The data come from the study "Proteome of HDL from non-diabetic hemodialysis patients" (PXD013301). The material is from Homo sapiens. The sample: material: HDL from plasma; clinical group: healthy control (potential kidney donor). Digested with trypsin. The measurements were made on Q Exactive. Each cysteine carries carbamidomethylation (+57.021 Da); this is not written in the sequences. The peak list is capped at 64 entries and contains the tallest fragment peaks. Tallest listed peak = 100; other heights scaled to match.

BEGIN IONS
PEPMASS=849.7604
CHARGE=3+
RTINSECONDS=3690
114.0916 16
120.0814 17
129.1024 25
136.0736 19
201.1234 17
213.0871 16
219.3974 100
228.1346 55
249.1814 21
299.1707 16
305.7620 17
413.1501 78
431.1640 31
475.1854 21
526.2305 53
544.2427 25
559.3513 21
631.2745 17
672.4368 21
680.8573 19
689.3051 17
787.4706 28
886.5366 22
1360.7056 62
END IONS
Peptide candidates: {"(pyro)-QSMTLSSEVQIPDFDVDLGTILR": "strong, 90%"}
Modifications: cyclisation to pyroglutamate on the N-terminus | Chemical formula: C111H179N27O39S | Theoretical neutral mass: 2546.2574 Da | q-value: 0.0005 | Source protein: Apolipoprotein B-100 (APOB, P04114) | Observed mass: 2546.259 Da | Order taken from the database: Q1-T4, S7-I11, P12-D15, G19-R23
Peak assignments: y5 (559.3513); y6 (672.4368); y7 (787.4706); y8 (886.5366); y12 (1360.7056); y12^2+ (680.8573); b4 (431.1640); b5 (544.2427); b6 (631.2745); b4-18 (413.1501); b5-18 (526.2305); int. LS (201.1234); int. PD (213.0871); int. VQ (228.1346); int. PDFD (475.1854); Imm-F (120.0814)